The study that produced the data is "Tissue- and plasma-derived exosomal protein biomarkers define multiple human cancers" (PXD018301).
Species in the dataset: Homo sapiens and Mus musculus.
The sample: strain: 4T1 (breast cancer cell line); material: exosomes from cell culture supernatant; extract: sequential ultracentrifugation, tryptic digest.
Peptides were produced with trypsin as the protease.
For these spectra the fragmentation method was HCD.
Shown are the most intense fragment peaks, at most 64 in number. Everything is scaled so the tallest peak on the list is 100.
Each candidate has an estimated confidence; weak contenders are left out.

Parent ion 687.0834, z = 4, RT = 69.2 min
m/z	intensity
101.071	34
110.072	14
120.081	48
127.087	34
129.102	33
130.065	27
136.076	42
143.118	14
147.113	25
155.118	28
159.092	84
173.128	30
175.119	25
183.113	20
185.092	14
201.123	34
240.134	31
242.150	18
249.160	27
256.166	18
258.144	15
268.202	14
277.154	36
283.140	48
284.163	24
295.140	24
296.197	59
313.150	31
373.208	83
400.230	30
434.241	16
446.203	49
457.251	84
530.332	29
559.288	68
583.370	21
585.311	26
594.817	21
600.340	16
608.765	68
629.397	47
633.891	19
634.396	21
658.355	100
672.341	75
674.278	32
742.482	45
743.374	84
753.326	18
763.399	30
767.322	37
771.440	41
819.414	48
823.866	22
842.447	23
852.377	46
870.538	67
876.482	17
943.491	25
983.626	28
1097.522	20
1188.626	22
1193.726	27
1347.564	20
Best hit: SDPDHH(+57.02)IIEDMWLGVTVASQGPAGR
Estimated probability: 20%
Alternative assignments: SDPDH(+57.02)HIIEDMWLGVTVASQGPAGR (20%); SDPDHHIIE(+57.02)DMWLGVTVASQGPAGR (5%); SDPDHHIIED(+57.02)MWLGVTVASQGPAGR (5%)
The fragments leave the site open.
Explained peaks (first sequence):
101.071	34	Q immonium
110.072	14	H immonium
120.081	48	n/a
127.087	34	n/a
129.102	33	n/a
130.065	27	n/a
136.076	42	n/a
143.118	14	n/a
147.113	25	n/a
155.118	28	n/a
159.092	84	W immonium
173.128	30	n/a
175.119	25	y1
183.113	20	n/a
185.092	14	n/a
201.123	34	n/a
240.134	31	internal GVT-H2O
242.150	18	n/a
249.160	27	n/a
256.166	18	n/a
258.144	15	internal GVT
268.202	14	n/a
277.154	36	n/a
283.140	48	internal QGP
284.163	24	n/a
295.140	24	n/a
296.197	59	n/a
313.150	31	n/a
373.208	83	n/a
400.230	30	y4
434.241	16	n/a
446.203	49	n/a
457.251	84	y5
530.332	29	n/a
559.288	68	n/a
583.370	21	n/a
585.311	26	y6
594.817	21	n/a
600.340	16	n/a
608.765	68	b10++
629.397	47	n/a
633.891	19	n/a
634.396	21	n/a
658.355	100	n/a
672.341	75	y7
674.278	32	b11++
742.482	45	n/a
743.374	84	y8
753.326	18	n/a
763.399	30	n/a
767.322	37	b12++
771.440	41	n/a
819.414	48	n/a
823.866	22	b13++
842.447	23	y9
852.377	46	b14++
870.538	67	n/a
876.482	17	n/a
943.491	25	y10
983.626	28	n/a
1097.522	20	n/a
1188.626	22	n/a
1193.726	27	n/a
1347.564	20	b11